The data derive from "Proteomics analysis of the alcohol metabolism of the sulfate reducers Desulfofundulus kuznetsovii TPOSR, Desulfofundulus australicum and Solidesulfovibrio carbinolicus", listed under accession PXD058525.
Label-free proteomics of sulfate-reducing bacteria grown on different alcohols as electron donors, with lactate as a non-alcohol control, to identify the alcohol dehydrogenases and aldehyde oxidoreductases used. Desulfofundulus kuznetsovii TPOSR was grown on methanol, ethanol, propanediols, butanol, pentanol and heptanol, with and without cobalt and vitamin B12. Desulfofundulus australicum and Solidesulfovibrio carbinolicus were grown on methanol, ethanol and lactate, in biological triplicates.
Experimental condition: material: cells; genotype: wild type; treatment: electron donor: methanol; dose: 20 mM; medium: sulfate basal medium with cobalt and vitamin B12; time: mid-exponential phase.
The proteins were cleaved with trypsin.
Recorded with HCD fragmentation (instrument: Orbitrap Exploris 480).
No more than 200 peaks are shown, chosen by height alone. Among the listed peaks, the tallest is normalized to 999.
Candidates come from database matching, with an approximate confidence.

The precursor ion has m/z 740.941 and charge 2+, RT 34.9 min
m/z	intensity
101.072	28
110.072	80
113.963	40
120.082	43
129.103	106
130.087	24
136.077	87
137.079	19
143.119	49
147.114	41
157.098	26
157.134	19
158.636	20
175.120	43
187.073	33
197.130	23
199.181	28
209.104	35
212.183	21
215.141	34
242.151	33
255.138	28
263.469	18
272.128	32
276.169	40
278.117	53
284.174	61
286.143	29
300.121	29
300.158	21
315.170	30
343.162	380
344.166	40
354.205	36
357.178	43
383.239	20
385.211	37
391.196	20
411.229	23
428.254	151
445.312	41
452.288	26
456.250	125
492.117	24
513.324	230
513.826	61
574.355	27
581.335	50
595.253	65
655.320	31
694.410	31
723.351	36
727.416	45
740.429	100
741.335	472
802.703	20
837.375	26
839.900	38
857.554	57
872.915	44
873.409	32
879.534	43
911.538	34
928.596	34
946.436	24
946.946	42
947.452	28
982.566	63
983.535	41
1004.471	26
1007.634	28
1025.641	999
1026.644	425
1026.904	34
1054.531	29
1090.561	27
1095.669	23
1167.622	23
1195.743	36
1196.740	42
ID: ADVGIPAGLIELGKK (prob. 0.99)
Chemical formula: C67H117N17O20 | Calculated monoisotopic mass: 1479.8661 Da | Explained intensity: 57% | Bond coverage: 9 of 14 | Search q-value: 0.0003 | From protein: L-threonine dehydrogenase (C3Y92_00550, A0A4P6HFU0) | Protein positions: 336-350 | Observed mass: 1479.867 Da | Cleavage: one end was not made by the enzyme
Fragment matches: 147.114 [y1], 445.312 [y4], 574.355 [y5], 857.554 [y8], 928.596 [y9], 1025.641 [y10], 513.324 [y10++], 1195.743 [y12], 187.073 [b2], 286.143 [b3], 343.162 [b4], 456.250 [b5], 129.103 [y1-H2O], 130.087 [y1-NH3], 1007.634 [y10-H2O], 315.170 [a4], 428.254 [a5], 157.098 [VG internal], 242.151 [AGL internal], 272.128 [DVG internal], 300.158 [ELG internal], 385.211 [DVGI internal], 452.288 [PAGLI internal], 581.335 [PAGLIE internal], 344.166 [b4 M+1], 513.826 [y10++ M+1], 1026.644 [y10 M+1], 1196.740 [y12 M+1]